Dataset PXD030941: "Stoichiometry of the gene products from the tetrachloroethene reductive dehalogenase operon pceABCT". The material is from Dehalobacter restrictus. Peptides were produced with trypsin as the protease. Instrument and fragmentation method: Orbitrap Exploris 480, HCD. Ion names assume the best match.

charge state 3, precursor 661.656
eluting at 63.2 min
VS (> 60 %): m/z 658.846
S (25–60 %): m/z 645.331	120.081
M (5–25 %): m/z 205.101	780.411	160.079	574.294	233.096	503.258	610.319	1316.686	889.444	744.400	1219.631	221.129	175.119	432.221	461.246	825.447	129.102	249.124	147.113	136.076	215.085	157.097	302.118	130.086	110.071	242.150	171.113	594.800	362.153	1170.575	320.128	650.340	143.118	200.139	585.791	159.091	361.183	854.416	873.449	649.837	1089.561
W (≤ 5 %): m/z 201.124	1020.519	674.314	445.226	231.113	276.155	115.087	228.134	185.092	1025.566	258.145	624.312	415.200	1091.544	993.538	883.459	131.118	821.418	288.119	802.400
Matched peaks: y1 147.113 | y2 276.155 | y8 993.538 | y10 1219.631 | y10^2 610.319 | y11 1316.686 | y11^2 658.846 | y14^2 802.400 | b2 233.096 | y1-18 129.102 | y1-17 130.086 | y2-18 258.145 | y11-18^2 649.837 | b2-18 215.085 | b3-18 362.153 | a2 205.101 | internal TF-28 221.129 | internal TF-18 231.113 | internal TF 249.124 | internal TAD 288.119 | Imm-F 120.081 | y11-18^2 M+1 650.340
Proposed peptide: MTFTADPPESFRDVLEK
P(correct): 90%
Lower-ranked matches: none
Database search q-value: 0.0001 | Protein: Pseudouridine synthase (GQ588_11255, A0A857DKB9) | Species: Dehalobacter restrictus | Order taken from the database: M1-T2, T4-D6, P8-E9, S10-L15